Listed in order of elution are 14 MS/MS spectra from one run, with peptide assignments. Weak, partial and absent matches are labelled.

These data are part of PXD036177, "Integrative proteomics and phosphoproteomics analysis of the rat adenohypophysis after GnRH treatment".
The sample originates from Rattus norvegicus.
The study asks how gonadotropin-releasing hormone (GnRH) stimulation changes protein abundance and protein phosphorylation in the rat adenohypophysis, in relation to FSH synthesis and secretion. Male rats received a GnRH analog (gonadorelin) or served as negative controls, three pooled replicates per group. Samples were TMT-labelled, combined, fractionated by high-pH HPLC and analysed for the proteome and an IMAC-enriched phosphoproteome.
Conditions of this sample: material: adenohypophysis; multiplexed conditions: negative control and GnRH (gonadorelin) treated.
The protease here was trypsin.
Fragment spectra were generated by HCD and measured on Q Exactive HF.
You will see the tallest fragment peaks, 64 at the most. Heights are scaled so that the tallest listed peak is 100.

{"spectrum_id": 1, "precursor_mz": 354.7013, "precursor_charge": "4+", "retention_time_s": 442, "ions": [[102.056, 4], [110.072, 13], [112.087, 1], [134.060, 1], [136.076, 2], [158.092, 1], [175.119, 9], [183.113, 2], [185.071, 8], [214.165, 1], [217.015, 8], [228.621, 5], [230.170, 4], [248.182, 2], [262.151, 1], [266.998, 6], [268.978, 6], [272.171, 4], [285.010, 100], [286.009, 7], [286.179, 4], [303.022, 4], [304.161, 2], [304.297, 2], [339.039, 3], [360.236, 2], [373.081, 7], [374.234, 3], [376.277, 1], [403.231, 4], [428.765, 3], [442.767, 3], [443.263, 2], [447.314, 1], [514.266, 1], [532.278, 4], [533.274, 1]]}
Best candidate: (tmt)-K(tmt)C(cam)HEVER
Est. probability: 0.99
Formula: C54[13C]8H104N16[15N]2O17S | From protein: RCG36843 (Naa16, A6HTY9)
Ions assigned: {"175.119": "y1+", "304.161": "y2+", "403.231": "y3+", "532.278": "y4+", "374.234": "b2++", "442.767": "b3++", "158.092": "y1-NH3+", "514.266": "y4-H2O+", "102.056": "Imm-E", "110.072": "Imm-H", "112.087": "Imm-R-NH3", "230.170": "intact tag"}

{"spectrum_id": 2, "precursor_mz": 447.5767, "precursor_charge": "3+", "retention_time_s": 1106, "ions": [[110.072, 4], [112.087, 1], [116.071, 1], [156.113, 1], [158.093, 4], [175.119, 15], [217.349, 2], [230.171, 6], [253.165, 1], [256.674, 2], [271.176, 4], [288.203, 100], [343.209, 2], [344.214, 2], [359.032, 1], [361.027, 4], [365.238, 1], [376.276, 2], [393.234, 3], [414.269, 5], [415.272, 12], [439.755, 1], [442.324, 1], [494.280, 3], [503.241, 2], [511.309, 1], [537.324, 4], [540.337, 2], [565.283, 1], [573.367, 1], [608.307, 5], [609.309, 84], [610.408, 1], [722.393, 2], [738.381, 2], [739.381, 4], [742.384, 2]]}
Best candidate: (tmt)-VLMQHC(cam)PAR
Est. probability: 0.90
Formula: C54[13C]4H98N17[15N]O14S2 | From protein: [histone H3]-dimethyl-L-lysine(36) demethylase (Kdm2a, A6HYX1)
Ions assigned: {"175.119": "y1+", "343.209": "y3+", "503.241": "y4+", "442.324": "b2+", "573.367": "b3+", "158.093": "y1-NH3+", "110.072": "Imm-H", "112.087": "Imm-R-NH3", "230.171": "intact tag"}

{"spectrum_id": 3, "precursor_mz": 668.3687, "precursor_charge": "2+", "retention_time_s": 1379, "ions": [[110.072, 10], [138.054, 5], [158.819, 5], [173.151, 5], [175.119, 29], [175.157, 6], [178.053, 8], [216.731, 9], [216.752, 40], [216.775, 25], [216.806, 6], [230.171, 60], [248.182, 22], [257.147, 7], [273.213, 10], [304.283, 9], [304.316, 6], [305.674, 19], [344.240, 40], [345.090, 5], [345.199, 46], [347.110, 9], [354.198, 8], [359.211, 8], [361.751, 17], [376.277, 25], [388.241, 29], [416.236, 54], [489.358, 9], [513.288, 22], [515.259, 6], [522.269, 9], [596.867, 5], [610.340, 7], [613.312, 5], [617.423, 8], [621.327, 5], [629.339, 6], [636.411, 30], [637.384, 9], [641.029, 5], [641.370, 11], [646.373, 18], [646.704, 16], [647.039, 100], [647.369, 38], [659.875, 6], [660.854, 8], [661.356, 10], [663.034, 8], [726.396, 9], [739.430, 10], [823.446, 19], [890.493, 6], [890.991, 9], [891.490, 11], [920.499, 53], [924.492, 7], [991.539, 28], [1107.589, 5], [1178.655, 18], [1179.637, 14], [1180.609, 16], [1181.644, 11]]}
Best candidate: (tmt)-DAPPPPPPYR
Est. probability: 0.99
Formula: C60[13C]4H95N14[15N]O16
Ions assigned: {"175.119": "y1+", "629.339": "y5+", "726.396": "y6+", "823.446": "y7+", "920.499": "y8+", "991.539": "y9+", "345.199": "b1+", "416.236": "b2+", "513.288": "b3+", "610.340": "b4+", "515.259": "y4-NH3+", "388.241": "a2+", "230.171": "intact tag"}

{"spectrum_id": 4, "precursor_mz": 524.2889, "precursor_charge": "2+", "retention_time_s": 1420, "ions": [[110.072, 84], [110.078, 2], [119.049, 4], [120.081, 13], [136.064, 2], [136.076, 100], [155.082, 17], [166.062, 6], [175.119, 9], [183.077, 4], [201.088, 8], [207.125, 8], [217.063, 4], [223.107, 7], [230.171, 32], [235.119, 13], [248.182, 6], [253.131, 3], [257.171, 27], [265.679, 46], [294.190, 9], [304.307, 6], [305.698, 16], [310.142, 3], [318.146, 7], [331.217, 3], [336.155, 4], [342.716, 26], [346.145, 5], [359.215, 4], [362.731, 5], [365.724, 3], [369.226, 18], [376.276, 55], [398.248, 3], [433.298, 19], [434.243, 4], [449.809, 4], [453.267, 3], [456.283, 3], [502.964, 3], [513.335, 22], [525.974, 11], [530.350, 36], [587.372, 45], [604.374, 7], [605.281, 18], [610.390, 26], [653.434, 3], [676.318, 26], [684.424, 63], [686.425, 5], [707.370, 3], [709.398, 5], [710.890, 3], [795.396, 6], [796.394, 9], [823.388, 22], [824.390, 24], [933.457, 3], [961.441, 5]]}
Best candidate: (ac)-ASYPGPGK(tmt)
Est. probability: 0.99
Formula: C45[13C]4H75N10[15N]O14 | From protein: AMP deaminase 2 (Ampd2, Q02356)
Ions assigned: {"376.276": "y1+", "433.298": "y2+", "530.350": "y3+", "587.372": "y4+", "294.190": "y4++", "684.424": "y5+", "342.716": "y5++", "201.088": "b2+", "183.077": "b2-H2O+", "336.155": "a3+", "318.146": "int(YPG)", "136.076": "Imm-Y", "230.171": "intact tag"}

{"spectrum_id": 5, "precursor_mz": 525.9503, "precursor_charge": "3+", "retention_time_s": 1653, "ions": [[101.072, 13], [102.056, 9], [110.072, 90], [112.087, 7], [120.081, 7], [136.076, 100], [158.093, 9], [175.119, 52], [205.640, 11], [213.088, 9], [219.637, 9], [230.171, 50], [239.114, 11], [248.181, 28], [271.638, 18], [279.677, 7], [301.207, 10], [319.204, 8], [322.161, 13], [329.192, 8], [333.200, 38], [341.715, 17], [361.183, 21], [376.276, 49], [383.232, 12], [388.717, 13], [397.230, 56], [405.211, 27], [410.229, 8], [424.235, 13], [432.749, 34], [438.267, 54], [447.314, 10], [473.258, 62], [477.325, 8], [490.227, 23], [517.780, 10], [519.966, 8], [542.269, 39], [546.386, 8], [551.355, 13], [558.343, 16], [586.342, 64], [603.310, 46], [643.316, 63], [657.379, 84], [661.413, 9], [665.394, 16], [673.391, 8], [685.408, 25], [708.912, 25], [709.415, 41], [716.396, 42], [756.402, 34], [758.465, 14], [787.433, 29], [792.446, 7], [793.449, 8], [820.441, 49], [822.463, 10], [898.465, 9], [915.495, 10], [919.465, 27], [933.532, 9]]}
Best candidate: (tmt)-ENIAYLTHTER
Est. probability: 0.99
Formula: C66[13C]4H111N18[15N]O22 | From protein: Tuftelin-interacting protein 11 (Tfip11, Q5U2Y6)
Ions assigned: {"175.119": "y1+", "405.211": "y3+", "542.269": "y4+", "271.638": "y4++", "643.316": "y5+", "322.161": "y5++", "756.402": "y6+", "919.465": "y7+", "473.258": "b2+", "586.342": "b3+", "657.379": "b4+", "820.441": "b5+", "933.532": "b6+", "158.093": "y1-NH3+", "558.343": "a3+", "792.446": "a5+", "239.114": "int(TH)", "102.056": "Imm-E", "110.072": "Imm-H", "112.087": "Imm-R-NH3", "136.076": "Imm-Y", "230.171": "intact tag"}

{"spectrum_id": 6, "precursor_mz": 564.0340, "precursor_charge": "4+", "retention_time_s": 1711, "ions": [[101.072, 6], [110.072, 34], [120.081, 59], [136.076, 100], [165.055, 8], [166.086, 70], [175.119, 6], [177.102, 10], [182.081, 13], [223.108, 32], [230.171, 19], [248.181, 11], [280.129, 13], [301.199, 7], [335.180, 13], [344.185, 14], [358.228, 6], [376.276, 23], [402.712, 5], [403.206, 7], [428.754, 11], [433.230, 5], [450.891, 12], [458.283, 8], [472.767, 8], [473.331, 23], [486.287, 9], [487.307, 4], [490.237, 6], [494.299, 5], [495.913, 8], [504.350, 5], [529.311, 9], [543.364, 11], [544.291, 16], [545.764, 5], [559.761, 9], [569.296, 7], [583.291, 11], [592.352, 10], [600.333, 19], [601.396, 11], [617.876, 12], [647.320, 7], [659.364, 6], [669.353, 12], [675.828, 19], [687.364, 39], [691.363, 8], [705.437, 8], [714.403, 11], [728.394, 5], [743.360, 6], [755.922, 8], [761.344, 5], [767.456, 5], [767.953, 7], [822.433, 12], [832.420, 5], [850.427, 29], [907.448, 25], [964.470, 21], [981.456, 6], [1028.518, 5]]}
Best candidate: (tmt)-EANFTVSSM(ox)HGDMPQK(tmt)
Est. probability: 0.60
Could also be: (tmt)-EANFTVSSMHGDM(ox)PQK(tmt) 0.30
From protein: Eukaryotic initiation factor 4A-III (Eif4a3, Q3B8Q2)
Ions assigned (first sequence): {"376.276": "y1+", "601.396": "y3+", "301.199": "y3++", "544.291": "b3+", "691.363": "b4+", "761.344": "b12++", "487.307": "y2-NH3+", "101.072": "Imm-Q", "110.072": "Imm-H", "120.081": "Imm-F", "230.171": "intact tag"}

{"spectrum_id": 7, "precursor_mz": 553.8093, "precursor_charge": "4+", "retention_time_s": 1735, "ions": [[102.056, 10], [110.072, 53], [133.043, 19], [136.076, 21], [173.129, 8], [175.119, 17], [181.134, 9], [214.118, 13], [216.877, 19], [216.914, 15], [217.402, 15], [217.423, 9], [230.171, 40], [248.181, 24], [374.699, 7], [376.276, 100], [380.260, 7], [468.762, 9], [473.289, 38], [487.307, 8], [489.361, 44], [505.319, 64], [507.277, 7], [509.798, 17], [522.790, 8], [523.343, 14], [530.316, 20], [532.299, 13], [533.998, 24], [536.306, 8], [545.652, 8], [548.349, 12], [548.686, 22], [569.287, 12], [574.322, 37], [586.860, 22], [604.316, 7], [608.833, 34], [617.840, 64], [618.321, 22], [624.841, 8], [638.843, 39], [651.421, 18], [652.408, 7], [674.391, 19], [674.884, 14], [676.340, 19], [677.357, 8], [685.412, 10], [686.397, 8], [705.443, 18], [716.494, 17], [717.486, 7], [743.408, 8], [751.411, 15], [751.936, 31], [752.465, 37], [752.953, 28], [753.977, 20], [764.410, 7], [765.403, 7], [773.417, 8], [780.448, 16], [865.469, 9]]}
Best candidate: (tmt)-K(tmt)SENTESIC(cam)SLEK(tmt)
Est. probability: 0.99
Formula: C85[13C]12H165N20[15N]3O32S | From protein: UPF3B, regulator of nonsense mediated mRNA decay (Upf3b, A0A0U1RRP3)
Ions assigned: {"376.276": "y1+", "505.319": "y2+", "705.443": "y4+", "865.469": "y5+", "509.798": "b5++", "574.322": "b6++", "617.840": "b7++", "487.307": "y2-H2O+", "608.833": "b7-H2O++", "102.056": "Imm-E", "133.043": "Imm-C(cam)", "230.171": "intact tag"}

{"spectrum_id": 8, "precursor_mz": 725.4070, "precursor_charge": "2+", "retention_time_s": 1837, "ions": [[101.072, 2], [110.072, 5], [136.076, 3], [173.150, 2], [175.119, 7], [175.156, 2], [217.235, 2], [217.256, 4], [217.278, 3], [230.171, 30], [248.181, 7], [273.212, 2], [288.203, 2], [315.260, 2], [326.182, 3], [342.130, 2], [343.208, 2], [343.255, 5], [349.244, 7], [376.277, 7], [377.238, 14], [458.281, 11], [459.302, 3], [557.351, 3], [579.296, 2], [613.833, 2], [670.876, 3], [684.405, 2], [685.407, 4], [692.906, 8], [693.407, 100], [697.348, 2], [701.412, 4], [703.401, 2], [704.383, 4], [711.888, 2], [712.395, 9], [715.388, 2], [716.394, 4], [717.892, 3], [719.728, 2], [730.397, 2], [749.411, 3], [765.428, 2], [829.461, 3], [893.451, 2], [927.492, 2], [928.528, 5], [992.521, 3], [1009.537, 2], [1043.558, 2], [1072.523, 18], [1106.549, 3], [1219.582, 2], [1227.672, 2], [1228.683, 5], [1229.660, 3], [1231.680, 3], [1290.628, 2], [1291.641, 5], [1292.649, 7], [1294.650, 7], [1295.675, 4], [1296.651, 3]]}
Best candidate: (tmt)-LDVGSPEM(ox)K(tmt)
Est. probability: 0.90
Formula: C57[13C]8H110N12[15N]2O20S | From protein: B-cell receptor-associated protein (Bcap31, A0A0G2JXK2)
Ions assigned: {"376.277": "y1+", "749.411": "y4+", "893.451": "y6+", "992.521": "y7+", "343.255": "b1+", "458.281": "b2+", "557.351": "b3+", "701.412": "b5+", "927.492": "b7+", "685.407": "y4-CH4SO+", "829.461": "y6-CH4SO+", "928.528": "y7-CH4SO+", "1043.558": "y8-CH4SO+", "315.260": "a1+", "693.407": "precursor-CH4SO++", "716.394": "precursor-H2O++", "230.171": "intact tag"}

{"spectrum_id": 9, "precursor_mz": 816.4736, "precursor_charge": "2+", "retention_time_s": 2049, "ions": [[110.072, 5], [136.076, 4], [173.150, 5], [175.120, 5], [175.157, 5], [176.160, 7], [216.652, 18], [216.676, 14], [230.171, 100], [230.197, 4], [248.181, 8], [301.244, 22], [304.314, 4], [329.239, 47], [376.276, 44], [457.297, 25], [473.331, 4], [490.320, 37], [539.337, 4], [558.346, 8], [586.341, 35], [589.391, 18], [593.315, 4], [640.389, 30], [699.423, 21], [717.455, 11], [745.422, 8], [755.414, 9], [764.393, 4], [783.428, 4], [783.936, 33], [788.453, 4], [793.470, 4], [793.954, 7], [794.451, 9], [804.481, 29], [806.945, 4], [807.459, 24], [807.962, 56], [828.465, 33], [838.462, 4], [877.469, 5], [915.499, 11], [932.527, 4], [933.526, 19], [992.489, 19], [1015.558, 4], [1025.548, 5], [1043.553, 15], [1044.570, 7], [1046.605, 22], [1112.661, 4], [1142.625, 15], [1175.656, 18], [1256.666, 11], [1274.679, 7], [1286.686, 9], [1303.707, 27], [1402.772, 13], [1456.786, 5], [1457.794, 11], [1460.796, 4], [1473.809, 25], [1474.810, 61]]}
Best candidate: (tmt)-VQELESQVNK(tmt)
Est. probability: 0.99
Formula: C65[13C]8H124N16[15N]2O23
Ions assigned: {"376.276": "y1+", "490.320": "y2+", "589.391": "y3+", "717.455": "y4+", "804.481": "y5+", "933.526": "y6+", "1046.605": "y7+", "1175.656": "y8+", "1303.707": "y9+", "329.239": "b1+", "457.297": "b2+", "586.341": "b3+", "699.423": "b4+", "828.465": "b5+", "915.499": "b6+", "1043.553": "b7+", "1142.625": "b8+", "1256.666": "b9+", "1286.686": "y9-NH3+", "1025.548": "b7-H2O+", "301.244": "a1+", "558.346": "a3+", "1015.558": "a7+", "807.459": "precursor-H2O++", "807.962": "precursor-NH3++", "230.171": "intact tag"}

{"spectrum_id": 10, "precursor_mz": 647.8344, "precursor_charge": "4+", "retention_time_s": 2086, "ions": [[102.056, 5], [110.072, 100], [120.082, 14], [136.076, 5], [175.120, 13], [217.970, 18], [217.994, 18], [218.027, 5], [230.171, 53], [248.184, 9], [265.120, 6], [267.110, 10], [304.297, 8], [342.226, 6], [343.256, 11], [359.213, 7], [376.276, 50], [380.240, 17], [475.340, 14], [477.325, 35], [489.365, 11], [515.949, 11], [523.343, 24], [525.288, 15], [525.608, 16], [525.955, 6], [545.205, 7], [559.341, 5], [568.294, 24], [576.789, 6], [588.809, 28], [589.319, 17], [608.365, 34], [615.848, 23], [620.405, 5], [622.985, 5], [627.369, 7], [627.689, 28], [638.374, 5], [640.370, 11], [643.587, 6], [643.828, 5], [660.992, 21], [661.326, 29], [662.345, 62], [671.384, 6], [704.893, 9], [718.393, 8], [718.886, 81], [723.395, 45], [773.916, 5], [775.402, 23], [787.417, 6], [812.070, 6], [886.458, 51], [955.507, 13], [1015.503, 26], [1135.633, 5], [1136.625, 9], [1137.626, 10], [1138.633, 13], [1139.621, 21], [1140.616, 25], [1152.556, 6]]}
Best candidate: (tmt)-K(tmt)GDQC(cam)EFLHEYDMTK(tmt)
Est. probability: 0.99
Formula: C105[13C]12H181N24[15N]3O34S2
Ions assigned: {"376.276": "y1+", "477.325": "y2+", "608.365": "y3+", "723.395": "y4+", "886.458": "y5+", "1015.503": "y6+", "1152.556": "y7+", "576.789": "y7++", "380.240": "b3++", "588.809": "b6++", "662.345": "b7++", "718.886": "b8++", "787.417": "b9++", "568.294": "b10+++", "660.992": "b12+++", "643.587": "precursor-NH3++++", "267.110": "int(HE)", "102.056": "Imm-E", "110.072": "Imm-H", "120.082": "Imm-F", "136.076": "Imm-Y", "230.171": "intact tag", "661.326": "b12+++ isotope"}

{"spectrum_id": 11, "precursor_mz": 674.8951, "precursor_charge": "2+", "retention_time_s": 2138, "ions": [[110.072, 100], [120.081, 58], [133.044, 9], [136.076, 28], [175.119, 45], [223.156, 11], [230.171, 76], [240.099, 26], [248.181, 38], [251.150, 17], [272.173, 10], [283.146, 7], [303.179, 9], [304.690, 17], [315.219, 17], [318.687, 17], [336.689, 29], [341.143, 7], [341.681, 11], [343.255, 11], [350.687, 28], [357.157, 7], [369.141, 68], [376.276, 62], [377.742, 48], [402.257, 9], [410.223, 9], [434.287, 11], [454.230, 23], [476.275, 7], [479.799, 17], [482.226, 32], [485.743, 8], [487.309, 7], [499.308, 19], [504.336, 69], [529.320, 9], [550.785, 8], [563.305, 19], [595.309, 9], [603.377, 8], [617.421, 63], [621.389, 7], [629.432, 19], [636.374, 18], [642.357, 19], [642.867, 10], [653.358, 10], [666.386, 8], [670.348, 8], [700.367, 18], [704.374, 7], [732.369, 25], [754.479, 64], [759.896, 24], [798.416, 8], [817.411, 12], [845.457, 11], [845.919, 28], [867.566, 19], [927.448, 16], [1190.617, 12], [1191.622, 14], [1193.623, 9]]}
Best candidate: (tmt)-MAYHLQK(tmt)
Est. probability: 0.80
Ions assigned: {"376.276": "y1+", "504.336": "y2+", "617.421": "y3+", "754.479": "y4+", "377.742": "y4++", "595.309": "b3+", "732.369": "b4+", "845.457": "b5+", "487.309": "y2-NH3+", "704.374": "a4+", "666.386": "precursor-NH3++", "110.072": "Imm-H", "136.076": "Imm-Y", "230.171": "intact tag"}

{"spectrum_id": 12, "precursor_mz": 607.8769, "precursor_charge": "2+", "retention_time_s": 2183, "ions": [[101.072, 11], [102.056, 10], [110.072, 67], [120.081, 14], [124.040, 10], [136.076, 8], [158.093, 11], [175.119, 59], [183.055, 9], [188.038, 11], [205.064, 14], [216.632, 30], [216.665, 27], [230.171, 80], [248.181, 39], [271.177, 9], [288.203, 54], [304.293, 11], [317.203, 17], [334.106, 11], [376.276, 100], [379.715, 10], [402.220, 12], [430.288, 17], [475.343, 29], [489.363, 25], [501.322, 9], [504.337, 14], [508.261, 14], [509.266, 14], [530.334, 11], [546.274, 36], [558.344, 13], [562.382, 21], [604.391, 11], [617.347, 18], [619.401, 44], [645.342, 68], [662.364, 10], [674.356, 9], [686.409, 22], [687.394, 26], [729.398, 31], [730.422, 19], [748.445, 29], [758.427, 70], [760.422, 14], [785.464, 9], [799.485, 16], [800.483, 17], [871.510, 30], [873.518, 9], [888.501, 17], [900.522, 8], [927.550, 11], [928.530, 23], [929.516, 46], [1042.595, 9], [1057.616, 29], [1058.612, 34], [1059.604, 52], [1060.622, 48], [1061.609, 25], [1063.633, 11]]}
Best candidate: (tmt)-SLAANLQLR
Est. probability: 0.90
Formula: C50[13C]4H96N15[15N]O15
Ions assigned: {"175.119": "y1+", "288.203": "y2+", "785.464": "y7+", "317.203": "b1+", "430.288": "b2+", "501.322": "b3+", "686.409": "b5+", "799.485": "b6+", "927.550": "b7+", "158.093": "y1-NH3+", "271.177": "y2-NH3+", "101.072": "Imm-Q", "230.171": "intact tag"}
Likely co-fragmented peptide: (tmt)-SDNVLLGM(ox)EGSVK(tmt) (3+, m/z 608.34): y1+ 376.276, y2+ 475.343, b3+ 546.274, y3+ 562.382, y4+ 619.401, b4+ 645.342, y5+ 748.445, b5+ 758.427, b6+ 871.510, b7+ 928.530

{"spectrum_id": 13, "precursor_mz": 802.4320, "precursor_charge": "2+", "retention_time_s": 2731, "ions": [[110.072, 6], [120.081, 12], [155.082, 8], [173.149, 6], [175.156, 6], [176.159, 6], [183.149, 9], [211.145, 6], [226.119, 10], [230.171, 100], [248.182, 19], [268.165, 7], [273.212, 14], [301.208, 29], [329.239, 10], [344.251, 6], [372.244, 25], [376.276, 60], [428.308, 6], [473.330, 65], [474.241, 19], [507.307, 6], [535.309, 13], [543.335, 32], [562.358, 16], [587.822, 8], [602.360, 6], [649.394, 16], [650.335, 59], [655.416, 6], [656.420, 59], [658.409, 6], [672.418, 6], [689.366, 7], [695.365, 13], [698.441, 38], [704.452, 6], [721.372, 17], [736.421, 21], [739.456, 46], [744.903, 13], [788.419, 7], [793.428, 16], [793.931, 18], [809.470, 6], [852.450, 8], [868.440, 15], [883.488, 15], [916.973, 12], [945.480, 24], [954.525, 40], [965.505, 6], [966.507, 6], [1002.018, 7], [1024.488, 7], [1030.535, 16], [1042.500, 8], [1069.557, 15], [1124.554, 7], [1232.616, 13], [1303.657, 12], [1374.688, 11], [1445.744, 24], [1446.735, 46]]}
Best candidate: (tmt)-AAYDAFSSWK(tmt)
Est. probability: 0.99
Formula: C70[13C]8H112N14[15N]2O20 | From protein: Succinate-semialdehyde dehydrogenase, mitochondrial (Aldh5a1, P51650)
Ions assigned: {"376.276": "y1+", "562.358": "y2+", "649.394": "y3+", "736.421": "y4+", "883.488": "y5+", "954.525": "y6+", "1069.557": "y7+", "1232.616": "y8+", "1303.657": "y9+", "301.208": "b1+", "372.244": "b2+", "535.309": "b3+", "650.335": "b4+", "721.372": "b5+", "868.440": "b6+", "1042.500": "b8+", "1024.488": "b8-H2O+", "273.212": "a1+", "344.251": "a2+", "793.428": "precursor-H2O++", "120.081": "Imm-F", "230.171": "intact tag", "793.931": "precursor-H2O++ isotope"}

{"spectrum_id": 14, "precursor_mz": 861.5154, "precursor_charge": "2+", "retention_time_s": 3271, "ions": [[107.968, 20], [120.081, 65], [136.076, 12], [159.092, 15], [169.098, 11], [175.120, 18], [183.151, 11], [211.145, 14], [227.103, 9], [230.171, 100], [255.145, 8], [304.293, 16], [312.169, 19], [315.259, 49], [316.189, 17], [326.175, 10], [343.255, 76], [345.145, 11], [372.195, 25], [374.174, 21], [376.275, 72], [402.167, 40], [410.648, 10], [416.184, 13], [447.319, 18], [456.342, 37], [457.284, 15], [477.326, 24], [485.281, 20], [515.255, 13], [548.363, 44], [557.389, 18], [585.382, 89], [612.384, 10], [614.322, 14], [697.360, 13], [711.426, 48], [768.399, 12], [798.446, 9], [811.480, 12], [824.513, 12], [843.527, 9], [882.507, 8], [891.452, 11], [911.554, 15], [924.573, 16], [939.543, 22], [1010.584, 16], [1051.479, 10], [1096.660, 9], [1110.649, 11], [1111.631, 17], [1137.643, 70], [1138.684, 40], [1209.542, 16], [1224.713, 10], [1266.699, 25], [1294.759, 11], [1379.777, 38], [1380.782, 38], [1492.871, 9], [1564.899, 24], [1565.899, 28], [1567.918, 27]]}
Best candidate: (tmt)-ILEPELWLAVGPR
Est. probability: 0.99
Formula: C79[13C]4H133N18[15N]O20 | From protein: Fucose kinase (Fcsk, A0ABK0LNN2)
Ions assigned: {"175.120": "y1+", "612.384": "y6+", "911.554": "y8+", "1137.643": "y10+", "1266.699": "y11+", "1379.777": "y12+", "343.255": "b1+", "456.342": "b2+", "585.382": "b3+", "811.480": "b5+", "924.573": "b6+", "1110.649": "b7+", "1294.759": "b9+", "255.145": "y2-NH3+", "312.169": "y3-NH3+", "315.259": "a1+", "557.389": "a3+", "159.092": "Imm-W", "230.171": "intact tag", "1380.782": "y12+ isotope"}